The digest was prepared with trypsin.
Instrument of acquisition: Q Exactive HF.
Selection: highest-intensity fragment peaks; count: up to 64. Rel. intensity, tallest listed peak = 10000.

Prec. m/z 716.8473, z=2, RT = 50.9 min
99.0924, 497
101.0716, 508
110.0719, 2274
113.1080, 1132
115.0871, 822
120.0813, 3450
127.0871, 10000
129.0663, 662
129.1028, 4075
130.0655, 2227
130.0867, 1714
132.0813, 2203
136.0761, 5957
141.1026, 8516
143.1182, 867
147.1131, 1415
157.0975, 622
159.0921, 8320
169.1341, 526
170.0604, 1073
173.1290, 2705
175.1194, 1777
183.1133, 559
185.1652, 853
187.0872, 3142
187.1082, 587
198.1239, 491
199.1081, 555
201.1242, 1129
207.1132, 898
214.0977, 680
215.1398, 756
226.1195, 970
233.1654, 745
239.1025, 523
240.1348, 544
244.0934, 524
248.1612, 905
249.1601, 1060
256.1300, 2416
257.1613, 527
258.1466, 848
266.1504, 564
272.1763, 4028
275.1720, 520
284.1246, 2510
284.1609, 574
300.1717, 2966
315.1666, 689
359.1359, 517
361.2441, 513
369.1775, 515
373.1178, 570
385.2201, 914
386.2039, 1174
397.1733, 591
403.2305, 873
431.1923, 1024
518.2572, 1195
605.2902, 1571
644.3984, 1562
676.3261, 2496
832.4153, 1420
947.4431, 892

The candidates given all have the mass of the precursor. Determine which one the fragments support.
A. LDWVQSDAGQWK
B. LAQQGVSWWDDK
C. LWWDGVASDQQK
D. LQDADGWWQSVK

C, i.e. LWWDGVASDQQK. Number of matched b and y ions: 1 for A, 1 for B, 9 for C and 1 for D.

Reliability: almost certain, 99%
Matched peaks:
* 101.0716 = immonium Q
* 129.1028 = y1-H2O
* 130.0867 = y1-NH3
* 147.1131 = y1
* 159.0921 = immonium W
* 257.1613 = y2-H2O
* 258.1466 = y2-NH3
* 272.1763 = a2
* 275.1720 = y2
* 300.1717 = b2
* 315.1666 = internal-GVAS
* 359.1359 = internal-WDG
* 385.2201 = y3-H2O
* 386.2039 = y3-NH3
* 403.2305 = y3
* 518.2572 = y4
* 605.2902 = y5
* 676.3261 = y6
* 832.4153 = y8
* 947.4431 = y9